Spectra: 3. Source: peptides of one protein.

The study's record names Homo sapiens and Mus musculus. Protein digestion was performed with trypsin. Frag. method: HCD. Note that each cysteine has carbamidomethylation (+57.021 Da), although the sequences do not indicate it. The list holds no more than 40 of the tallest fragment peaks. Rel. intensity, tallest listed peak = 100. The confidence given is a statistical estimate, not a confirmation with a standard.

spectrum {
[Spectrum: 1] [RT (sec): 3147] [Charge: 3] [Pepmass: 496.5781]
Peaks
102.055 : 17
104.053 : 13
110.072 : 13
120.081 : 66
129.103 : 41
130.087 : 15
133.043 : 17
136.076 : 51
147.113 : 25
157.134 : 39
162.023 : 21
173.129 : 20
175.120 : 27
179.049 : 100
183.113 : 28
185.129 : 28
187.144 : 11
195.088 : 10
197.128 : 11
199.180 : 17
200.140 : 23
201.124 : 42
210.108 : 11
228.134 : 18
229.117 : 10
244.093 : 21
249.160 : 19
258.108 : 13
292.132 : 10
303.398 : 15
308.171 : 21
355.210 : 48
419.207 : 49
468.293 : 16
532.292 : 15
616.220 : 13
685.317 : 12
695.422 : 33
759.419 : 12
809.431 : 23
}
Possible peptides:
1. NEDQEIGGIIPM[Oxidation]R, 99%
Matched peaks:
175.120  y1
419.207  y3
210.108  y3++
532.292  y4
759.419  y7
244.093  b2
616.220  b5
355.210  y3-CH4SO
468.293  y4-CH4SO
695.422  y7-CH4SO
102.055  imm(E)
104.053  imm(M)

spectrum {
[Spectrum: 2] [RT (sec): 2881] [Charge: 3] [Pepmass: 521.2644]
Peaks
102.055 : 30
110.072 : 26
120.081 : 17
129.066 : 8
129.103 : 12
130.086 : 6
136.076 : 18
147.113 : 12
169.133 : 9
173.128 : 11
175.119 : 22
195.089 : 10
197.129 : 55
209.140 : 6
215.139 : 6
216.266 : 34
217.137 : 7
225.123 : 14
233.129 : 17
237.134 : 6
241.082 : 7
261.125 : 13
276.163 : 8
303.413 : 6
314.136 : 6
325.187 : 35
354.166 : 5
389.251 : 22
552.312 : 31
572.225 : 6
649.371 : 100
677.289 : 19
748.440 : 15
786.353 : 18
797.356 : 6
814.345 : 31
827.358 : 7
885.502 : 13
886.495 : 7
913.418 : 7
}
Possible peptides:
1. [Gln->pyro-Glu]-QLEEGHHVPYITR, 99%
Matched peaks:
175.119  y1
276.163  y2
389.251  y3
552.312  y4
649.371  y5
325.187  y5++
748.440  y6
885.502  y7
225.123  b2
354.166  b3
677.289  b6
814.345  b7
913.418  b8
197.129  a2
786.353  a7
195.089  internal-GH
209.140  internal-HV-CO
215.139  internal-IT
233.129  internal-PY-CO
237.134  internal-HV
261.125  internal-PY
102.055  imm(E)
110.072  imm(H)
136.076  imm(Y)

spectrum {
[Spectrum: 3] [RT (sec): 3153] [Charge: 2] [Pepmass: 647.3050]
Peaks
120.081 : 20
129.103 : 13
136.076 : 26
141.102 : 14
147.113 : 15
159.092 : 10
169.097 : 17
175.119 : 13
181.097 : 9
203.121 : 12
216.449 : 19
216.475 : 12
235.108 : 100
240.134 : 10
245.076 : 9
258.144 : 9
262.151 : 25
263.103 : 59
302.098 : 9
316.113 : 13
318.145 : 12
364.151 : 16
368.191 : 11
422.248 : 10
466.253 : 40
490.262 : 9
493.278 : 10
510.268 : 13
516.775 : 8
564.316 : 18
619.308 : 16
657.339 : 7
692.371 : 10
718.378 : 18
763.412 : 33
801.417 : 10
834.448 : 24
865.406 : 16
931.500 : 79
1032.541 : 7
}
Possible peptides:
1. EDALM[Oxidation]VELDSR, 99%
Matched peaks:
175.119  y1
262.151  y2
490.262  y4
619.308  y5
718.378  y6
865.406  y7
245.076  b2
316.113  b3
Apparently also in the isolation window: DFTPAAQAAFQK/2 at m/z 647.83, with y1 147.113, b2 263.103, b3 364.151, y4 493.278, y5 564.316, y6 692.371, y7 763.412, y8 834.448, y9 931.500, y10 1032.541

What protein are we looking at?
Mucin-2 (Muc2, Q80Z19, Mus musculus).